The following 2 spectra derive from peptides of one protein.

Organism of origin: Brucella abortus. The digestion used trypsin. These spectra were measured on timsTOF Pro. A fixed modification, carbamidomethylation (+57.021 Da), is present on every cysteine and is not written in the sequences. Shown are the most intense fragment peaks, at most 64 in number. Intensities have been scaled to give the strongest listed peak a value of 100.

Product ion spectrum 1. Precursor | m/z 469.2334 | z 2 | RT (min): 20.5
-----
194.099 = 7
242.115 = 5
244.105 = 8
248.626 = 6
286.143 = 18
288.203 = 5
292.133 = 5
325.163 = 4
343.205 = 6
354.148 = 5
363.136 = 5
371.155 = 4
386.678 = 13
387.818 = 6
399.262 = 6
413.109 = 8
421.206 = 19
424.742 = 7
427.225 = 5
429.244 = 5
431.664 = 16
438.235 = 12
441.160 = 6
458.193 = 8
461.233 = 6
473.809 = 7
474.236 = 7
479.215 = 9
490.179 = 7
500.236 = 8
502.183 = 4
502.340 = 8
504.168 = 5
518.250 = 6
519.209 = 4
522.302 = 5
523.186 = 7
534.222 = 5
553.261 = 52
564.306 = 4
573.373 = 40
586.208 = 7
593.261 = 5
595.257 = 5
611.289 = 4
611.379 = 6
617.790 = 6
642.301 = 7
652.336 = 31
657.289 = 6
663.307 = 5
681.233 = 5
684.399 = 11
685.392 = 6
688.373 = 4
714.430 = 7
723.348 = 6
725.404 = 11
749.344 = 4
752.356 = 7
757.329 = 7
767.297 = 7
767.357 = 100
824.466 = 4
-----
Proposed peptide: GLDVDQYK (99%)
Peak identities: 438.24 y3 | 553.26 y4 | 652.34 y5 | 767.36 y6 | 286.14 b3 | 500.24 b5 | 421.21 y3-NH3 | 749.34 y6-H2O

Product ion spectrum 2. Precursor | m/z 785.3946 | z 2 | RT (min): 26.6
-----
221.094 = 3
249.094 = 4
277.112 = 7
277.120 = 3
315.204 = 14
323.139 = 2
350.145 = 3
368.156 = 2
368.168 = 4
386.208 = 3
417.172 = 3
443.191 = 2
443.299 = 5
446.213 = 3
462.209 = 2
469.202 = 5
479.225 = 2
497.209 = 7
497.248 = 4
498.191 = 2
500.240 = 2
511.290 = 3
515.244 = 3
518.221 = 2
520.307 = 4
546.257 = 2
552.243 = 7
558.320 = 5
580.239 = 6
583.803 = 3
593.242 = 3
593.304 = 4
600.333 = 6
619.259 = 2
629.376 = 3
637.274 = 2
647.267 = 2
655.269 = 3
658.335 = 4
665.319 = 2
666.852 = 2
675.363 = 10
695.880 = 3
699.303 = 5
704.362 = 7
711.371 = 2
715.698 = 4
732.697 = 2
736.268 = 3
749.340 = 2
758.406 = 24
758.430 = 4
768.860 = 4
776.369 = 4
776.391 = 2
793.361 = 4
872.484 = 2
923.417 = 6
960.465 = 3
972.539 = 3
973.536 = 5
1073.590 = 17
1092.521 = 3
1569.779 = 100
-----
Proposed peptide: YGFETTIEADKAPK (99%)
Peak identities: 315.20 y3 | 443.30 y4 | 558.32 y5 | 758.41 y7 | 972.54 y9 | 1073.59 y10 | 675.36 y12^2+ | 221.09 b2 | 368.16 b3 | 497.21 b4 | 699.30 b6 | 593.30 y11-NH3^2+ | 350.15 b3-H2O | 580.24 b5-H2O | 923.42 b8-H2O | 776.39 precursor-H2O^2+ | 1569.78 precursor | 386.21 internal ADKA

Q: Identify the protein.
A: Fe-S cluster assembly protein SufB (BruAb1_0940, Q57DI0).

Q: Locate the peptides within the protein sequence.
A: GLDVDQYK (13-20), YGFETTIEADKAPK (21-34).

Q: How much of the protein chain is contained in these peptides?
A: The coverage comes to 22 of 507 residues, or 4%.